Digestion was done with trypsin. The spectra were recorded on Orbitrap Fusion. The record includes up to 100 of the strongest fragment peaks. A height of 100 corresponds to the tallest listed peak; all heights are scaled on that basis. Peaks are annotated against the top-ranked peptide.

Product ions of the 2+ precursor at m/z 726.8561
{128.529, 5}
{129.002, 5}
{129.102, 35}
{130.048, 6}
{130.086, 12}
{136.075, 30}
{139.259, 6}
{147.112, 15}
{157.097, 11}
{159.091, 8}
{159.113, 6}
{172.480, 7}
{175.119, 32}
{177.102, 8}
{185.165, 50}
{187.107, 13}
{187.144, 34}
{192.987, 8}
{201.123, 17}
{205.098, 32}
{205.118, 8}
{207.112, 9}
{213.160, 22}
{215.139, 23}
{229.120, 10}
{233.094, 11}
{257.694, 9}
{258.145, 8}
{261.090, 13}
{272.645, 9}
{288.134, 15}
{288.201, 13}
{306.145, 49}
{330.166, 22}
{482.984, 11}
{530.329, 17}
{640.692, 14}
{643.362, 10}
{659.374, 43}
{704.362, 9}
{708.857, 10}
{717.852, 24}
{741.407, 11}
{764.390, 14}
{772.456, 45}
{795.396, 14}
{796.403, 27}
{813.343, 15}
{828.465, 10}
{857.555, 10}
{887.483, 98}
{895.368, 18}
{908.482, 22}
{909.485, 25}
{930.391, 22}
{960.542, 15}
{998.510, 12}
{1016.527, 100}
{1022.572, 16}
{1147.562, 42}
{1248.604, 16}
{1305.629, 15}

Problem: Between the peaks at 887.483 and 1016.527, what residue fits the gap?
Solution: Observed 129.044, residue mass 129.043, matched to glutamate (E).

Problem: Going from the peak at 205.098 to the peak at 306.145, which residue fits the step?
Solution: Gap of 101.047 observed, consistent with residue mass 101.048 for threonine (T).

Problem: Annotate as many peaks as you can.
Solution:
* 175.119 = y1
* 177.102 = a2
* 201.123 = DL-CO internal
* 205.098 = b2
* 229.120 = DL internal
* 233.094 = TM internal
* 261.090 = ME internal
* 288.134 = b3-H2O
* 288.201 = y2
* 306.145 = b3
* 530.329 = y4
* 659.374 = y5
* 717.852 = p-H2O^2
* 772.456 = y6
* 887.483 = y7
* 998.510 = y8-H2O
* 1016.527 = y8
* 1147.562 = y9
* 1248.604 = y10
* 1305.629 = y11

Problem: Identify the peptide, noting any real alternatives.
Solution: FGTMEDLEELIR (high)

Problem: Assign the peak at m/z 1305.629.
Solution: m/z 1305.629 represents y11, namely the last 11 residues (GTMEDLEELIR), charge 1+.